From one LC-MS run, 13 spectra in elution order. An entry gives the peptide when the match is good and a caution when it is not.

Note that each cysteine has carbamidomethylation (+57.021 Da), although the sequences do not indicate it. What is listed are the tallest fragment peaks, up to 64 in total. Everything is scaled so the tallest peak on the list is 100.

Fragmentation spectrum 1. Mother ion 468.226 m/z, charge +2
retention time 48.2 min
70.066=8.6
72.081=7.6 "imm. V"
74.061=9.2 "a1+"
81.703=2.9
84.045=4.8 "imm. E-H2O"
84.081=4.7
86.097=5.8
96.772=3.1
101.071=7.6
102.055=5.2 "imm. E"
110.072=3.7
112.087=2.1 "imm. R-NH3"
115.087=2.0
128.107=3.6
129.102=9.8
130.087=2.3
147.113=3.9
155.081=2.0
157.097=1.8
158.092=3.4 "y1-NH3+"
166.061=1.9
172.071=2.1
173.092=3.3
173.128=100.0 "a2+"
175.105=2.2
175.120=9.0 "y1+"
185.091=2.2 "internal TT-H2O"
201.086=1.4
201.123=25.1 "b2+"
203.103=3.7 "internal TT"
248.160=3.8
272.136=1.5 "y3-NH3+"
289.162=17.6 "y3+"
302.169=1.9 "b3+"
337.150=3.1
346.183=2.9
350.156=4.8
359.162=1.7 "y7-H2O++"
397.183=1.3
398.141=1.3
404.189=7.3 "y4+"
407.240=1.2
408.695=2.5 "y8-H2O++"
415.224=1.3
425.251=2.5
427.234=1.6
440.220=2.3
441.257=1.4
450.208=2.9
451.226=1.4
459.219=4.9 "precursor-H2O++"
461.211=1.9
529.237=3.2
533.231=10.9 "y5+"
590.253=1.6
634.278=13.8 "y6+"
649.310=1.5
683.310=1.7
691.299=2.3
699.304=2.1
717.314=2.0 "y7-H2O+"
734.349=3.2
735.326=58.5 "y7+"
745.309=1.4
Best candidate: TVTTEDGGR (99%)

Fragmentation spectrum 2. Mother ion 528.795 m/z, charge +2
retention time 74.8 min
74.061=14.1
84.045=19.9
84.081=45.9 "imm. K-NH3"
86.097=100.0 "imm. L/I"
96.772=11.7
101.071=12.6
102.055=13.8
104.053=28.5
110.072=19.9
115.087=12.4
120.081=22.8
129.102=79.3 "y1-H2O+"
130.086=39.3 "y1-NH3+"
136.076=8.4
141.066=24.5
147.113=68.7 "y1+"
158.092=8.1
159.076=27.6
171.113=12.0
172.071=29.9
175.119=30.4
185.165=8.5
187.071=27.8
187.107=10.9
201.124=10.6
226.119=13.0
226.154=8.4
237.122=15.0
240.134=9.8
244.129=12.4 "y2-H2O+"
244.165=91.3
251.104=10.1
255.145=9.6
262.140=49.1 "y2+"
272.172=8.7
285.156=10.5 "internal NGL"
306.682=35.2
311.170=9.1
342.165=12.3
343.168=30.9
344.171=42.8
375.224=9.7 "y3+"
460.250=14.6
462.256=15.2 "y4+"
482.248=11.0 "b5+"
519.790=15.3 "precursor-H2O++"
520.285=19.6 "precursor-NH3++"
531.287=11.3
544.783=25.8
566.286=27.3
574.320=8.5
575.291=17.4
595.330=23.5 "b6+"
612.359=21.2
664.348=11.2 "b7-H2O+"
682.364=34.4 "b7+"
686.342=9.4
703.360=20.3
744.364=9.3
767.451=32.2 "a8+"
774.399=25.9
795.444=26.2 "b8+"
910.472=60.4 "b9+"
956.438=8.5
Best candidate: RGPNGLSLDK (99%)

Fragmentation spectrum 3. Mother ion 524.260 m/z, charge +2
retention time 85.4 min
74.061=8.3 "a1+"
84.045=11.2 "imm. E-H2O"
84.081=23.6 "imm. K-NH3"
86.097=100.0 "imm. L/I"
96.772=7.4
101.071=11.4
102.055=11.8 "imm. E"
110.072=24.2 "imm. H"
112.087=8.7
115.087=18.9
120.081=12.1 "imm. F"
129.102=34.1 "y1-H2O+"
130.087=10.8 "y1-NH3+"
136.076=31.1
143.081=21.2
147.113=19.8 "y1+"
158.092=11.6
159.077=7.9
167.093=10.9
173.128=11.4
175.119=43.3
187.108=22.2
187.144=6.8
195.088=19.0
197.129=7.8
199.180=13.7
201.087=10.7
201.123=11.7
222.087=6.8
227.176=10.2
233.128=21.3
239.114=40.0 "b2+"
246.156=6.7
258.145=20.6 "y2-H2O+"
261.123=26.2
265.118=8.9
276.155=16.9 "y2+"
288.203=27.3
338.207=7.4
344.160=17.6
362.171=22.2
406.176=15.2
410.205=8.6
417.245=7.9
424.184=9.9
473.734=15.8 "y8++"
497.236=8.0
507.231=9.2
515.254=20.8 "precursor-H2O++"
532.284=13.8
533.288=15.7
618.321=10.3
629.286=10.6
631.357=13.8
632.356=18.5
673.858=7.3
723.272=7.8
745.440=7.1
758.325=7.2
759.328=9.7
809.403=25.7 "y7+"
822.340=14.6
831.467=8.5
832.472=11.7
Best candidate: THGFTLDEK (98%)

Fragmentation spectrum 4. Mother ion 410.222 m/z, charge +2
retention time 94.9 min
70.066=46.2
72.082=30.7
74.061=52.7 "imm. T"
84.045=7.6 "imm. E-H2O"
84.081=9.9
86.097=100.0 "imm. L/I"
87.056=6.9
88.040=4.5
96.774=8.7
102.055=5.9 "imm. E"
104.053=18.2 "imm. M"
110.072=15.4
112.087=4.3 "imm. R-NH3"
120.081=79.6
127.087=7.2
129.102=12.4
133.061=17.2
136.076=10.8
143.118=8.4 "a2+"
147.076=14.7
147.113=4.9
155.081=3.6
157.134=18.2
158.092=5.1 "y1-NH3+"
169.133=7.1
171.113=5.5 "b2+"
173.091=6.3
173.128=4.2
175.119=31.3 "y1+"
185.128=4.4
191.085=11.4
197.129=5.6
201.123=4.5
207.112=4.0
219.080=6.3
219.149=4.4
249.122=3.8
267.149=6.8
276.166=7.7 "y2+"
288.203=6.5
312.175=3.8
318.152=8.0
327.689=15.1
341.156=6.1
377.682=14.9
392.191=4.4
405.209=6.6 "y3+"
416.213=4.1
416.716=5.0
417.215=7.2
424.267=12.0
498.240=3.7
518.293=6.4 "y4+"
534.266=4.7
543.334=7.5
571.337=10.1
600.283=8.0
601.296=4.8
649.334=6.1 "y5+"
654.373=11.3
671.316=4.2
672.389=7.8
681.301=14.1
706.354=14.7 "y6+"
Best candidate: LGMIETR (95%)

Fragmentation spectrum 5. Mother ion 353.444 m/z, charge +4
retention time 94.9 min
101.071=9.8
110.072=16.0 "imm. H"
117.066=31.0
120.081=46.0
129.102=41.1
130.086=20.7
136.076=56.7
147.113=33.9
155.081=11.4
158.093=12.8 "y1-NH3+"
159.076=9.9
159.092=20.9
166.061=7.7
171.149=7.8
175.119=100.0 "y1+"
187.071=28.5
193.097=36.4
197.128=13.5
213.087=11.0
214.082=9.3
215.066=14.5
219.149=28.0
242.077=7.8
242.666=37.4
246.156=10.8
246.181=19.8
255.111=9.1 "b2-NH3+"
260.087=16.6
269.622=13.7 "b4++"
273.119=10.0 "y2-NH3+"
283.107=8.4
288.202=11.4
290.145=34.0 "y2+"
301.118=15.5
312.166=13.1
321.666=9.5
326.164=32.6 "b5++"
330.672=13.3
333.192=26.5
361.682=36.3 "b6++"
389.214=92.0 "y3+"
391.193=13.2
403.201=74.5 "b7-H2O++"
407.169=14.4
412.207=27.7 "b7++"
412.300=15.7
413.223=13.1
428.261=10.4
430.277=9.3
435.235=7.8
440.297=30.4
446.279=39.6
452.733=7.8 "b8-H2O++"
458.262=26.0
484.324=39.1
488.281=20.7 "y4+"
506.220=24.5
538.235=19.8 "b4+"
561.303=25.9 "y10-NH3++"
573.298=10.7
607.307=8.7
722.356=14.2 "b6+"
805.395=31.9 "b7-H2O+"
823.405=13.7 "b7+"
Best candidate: DRHELATVVVDR picked at isotope +1 (99%)

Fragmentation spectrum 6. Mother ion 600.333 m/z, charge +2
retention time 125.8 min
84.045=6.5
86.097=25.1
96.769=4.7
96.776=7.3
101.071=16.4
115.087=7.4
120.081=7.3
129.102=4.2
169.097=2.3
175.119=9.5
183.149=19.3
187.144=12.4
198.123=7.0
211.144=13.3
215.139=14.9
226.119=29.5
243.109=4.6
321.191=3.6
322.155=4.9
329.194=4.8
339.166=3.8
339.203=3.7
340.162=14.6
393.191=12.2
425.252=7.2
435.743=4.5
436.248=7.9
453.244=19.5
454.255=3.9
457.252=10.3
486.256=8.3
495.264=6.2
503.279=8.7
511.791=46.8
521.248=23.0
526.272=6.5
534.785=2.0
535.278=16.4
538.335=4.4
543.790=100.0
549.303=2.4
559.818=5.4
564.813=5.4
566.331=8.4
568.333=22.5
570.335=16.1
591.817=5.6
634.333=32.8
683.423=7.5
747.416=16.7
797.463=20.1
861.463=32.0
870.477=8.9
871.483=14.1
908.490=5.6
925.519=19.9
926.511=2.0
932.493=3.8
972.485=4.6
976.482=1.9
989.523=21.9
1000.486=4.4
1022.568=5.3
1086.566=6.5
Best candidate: unidentified

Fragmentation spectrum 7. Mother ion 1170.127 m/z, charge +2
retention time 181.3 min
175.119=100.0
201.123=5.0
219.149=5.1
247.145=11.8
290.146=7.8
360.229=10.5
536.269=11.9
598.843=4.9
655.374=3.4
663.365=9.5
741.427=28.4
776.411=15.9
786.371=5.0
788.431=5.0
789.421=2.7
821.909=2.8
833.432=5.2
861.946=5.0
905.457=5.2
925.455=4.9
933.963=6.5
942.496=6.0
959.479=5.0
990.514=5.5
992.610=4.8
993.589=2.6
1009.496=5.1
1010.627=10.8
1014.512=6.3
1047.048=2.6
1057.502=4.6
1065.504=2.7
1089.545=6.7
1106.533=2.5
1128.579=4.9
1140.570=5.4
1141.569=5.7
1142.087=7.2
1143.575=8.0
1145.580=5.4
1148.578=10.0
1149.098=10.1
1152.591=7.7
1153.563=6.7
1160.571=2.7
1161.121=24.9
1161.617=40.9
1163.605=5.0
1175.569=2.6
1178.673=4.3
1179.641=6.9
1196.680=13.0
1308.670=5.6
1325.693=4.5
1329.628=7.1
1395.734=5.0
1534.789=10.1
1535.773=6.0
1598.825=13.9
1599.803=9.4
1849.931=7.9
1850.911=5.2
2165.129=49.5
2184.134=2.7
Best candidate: not identified

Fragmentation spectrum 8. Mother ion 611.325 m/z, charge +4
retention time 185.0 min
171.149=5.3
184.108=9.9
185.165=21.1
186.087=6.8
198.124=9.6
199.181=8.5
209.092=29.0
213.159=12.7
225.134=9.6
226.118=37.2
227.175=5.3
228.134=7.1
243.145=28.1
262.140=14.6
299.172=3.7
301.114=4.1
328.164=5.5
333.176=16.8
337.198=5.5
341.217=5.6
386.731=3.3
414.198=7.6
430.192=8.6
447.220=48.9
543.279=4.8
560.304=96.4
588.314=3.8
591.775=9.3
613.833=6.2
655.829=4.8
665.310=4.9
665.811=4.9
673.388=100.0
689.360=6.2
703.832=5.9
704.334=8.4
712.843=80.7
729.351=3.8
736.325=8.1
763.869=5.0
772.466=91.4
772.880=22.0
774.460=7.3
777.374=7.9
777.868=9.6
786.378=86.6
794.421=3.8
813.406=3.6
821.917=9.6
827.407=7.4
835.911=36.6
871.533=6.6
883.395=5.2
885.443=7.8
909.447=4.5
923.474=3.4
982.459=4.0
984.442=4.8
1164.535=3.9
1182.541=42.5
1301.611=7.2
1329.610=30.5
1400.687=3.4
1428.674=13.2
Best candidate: not identified

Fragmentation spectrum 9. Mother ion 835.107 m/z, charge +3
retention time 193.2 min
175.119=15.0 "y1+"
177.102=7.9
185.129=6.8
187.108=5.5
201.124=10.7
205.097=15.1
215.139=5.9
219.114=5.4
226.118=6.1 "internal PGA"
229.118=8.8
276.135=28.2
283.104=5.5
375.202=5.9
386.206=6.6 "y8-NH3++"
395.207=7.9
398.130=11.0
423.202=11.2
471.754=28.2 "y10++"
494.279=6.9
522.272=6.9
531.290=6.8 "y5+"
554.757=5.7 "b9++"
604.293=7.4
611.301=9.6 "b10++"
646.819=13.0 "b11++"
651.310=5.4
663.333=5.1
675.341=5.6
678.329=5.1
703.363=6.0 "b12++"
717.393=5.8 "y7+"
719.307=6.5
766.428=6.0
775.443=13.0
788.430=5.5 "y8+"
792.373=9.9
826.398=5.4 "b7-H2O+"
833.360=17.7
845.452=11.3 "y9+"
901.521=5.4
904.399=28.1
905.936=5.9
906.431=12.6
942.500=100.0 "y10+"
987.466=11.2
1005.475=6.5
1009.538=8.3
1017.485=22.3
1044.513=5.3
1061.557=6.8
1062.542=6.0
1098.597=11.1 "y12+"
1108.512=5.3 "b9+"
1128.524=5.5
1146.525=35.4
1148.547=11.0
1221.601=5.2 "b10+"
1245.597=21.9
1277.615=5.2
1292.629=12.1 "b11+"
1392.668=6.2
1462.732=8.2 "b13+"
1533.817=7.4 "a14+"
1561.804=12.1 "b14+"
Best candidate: CLN[Deamidated]GLRETYLALGVPGASVAEGVR (80%); else other (20%)

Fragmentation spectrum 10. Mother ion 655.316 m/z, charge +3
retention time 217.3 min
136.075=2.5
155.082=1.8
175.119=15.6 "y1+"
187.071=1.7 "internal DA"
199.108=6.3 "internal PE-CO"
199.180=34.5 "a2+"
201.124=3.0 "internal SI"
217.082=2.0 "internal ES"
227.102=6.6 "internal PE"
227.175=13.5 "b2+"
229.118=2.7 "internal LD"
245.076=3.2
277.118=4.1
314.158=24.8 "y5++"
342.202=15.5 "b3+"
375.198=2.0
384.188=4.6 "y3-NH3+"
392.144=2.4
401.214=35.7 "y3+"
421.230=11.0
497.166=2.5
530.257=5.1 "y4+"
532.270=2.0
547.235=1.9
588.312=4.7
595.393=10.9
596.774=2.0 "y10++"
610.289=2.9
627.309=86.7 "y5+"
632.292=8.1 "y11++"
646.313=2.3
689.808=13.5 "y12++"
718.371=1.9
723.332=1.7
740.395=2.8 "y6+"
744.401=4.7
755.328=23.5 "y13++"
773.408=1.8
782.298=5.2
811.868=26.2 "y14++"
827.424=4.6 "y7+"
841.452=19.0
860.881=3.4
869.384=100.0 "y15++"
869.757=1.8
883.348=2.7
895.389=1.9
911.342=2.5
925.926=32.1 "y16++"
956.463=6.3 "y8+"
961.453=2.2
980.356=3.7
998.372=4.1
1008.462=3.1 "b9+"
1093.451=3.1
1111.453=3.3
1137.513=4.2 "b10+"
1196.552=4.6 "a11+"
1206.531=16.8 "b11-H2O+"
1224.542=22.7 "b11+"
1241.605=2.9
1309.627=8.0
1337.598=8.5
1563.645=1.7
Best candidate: ILDLMDAVDESIPEPER + a sodium ion in place of a proton (+21.982 Da) (site open) (90%)

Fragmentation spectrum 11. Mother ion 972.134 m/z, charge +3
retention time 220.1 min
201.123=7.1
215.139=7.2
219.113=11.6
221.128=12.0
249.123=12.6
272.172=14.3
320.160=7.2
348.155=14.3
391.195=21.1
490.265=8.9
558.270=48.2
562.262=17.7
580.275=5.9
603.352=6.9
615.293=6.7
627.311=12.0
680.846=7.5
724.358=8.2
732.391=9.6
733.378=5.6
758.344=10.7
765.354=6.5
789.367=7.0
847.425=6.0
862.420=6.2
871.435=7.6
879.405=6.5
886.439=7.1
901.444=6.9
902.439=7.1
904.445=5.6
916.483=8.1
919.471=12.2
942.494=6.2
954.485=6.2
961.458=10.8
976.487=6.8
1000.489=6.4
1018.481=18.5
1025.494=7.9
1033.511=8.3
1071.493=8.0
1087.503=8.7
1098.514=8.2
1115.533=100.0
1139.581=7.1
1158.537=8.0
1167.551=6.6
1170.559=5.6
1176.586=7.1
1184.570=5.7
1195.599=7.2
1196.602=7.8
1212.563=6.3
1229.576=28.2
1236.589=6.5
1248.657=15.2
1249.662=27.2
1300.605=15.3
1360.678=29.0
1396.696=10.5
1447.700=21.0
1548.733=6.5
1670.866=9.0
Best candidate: unidentified

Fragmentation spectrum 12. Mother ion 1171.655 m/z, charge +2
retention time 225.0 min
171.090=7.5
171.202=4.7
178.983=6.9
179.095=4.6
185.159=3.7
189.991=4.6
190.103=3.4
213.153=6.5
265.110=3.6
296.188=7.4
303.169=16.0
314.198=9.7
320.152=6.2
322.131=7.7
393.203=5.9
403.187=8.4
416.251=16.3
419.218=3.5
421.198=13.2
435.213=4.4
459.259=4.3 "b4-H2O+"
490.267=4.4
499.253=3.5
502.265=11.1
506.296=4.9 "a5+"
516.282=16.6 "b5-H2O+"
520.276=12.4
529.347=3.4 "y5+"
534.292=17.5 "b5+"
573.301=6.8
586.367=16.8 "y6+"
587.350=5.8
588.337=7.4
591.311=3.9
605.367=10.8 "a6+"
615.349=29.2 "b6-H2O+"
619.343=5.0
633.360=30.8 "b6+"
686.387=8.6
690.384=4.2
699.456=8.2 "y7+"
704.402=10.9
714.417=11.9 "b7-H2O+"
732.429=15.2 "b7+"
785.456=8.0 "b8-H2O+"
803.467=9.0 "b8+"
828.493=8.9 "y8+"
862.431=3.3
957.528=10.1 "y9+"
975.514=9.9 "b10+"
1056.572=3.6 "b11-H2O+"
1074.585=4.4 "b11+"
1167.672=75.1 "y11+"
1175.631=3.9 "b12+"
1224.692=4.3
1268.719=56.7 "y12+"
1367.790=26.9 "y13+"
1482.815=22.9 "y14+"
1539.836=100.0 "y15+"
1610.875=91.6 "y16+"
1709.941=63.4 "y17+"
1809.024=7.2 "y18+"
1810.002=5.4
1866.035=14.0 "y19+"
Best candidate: LVTYGVVAGDVTPIEEIGVIGAR[Methyl] (85%); else other (15%)

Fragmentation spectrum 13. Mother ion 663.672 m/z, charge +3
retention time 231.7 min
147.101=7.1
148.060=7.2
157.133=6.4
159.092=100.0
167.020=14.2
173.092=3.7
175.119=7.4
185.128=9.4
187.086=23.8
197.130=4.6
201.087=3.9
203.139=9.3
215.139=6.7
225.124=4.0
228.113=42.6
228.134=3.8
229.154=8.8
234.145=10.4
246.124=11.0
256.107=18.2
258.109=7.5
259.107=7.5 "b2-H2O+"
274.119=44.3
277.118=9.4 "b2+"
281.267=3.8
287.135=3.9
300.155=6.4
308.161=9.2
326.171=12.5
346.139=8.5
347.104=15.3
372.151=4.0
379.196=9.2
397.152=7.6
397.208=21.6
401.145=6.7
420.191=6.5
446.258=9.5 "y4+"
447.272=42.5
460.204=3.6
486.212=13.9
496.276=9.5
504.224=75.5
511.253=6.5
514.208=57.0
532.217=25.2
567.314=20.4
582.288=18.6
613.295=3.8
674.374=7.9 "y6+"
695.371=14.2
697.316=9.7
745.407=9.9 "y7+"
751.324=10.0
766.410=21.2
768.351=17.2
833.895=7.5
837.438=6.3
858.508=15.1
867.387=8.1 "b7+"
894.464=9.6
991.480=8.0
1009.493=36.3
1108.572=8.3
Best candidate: FEVYAEQYVLAIDVEAK picked at isotope +2 (45%); else FEVYAEQ[Deamidated]YVLAIDVEAK picked at isotope +1 (5%); else other (50%)
Either deamidation, or the instrument picked a heavier isotope.

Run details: Conditions of this sample: organism: Synechococcus; treatment: cyanophage infection. The protein sample was treated with trypsin for digestion. How were the spectra acquired? On Q Exactive, using HCD.